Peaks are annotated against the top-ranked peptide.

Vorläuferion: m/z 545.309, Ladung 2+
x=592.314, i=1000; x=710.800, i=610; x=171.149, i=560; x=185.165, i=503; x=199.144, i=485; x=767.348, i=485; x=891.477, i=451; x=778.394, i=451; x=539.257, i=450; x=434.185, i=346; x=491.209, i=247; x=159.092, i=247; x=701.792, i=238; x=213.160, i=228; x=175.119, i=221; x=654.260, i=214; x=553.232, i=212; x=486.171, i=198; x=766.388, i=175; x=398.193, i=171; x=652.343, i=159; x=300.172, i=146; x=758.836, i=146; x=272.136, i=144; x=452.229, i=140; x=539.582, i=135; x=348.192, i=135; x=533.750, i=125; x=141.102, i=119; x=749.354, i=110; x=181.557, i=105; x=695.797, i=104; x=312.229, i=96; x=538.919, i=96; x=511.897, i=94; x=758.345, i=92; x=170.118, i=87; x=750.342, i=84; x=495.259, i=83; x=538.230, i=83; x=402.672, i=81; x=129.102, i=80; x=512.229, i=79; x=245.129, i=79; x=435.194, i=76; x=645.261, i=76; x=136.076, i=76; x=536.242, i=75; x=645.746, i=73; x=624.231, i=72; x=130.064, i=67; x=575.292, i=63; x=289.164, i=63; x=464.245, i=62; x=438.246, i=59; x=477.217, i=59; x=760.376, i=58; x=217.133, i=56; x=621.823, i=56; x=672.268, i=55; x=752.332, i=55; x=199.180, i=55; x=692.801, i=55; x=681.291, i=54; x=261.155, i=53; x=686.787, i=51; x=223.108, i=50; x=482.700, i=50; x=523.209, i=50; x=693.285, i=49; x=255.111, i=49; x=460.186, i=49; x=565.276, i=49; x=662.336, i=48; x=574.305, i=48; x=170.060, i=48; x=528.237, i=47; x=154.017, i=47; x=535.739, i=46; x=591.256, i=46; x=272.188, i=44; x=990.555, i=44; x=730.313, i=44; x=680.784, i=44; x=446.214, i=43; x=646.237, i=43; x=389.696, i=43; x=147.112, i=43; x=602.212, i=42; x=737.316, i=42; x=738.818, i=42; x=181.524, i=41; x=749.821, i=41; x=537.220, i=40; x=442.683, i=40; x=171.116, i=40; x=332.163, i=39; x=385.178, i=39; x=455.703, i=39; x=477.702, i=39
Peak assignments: 147.112 y1 +K | 261.155 y2 +N | 348.192 y3 +S | 495.259 y4 +F | 592.314 y5 +P | 778.394 y6 +W | 389.696 y6 2+ | 891.477 y7 +I | 990.555 y8 +V | 199.144 b2 +VV | 312.229 b3 +I | 129.102 y1-H2O | 574.305 y5-H2O | 575.292 y5-NH3 | 760.376 y6-H2O | 171.149 a2 | 332.163 internal PFS | 159.092 W immonium
Ranked matches:
* VVIWPFSNK (very strong)
Elemental formula: C54H80N12O12; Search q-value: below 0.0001; Species: Homo sapiens; Observed mass: 1088.603 Da; Order taken from the database: none

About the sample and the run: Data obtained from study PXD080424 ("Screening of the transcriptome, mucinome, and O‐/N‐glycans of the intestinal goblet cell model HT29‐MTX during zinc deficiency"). Source species: Homo sapiens. The proteins were cleaved with trypsin. Instrument used: Orbitrap Eclipse. Fragmentation used: HCD.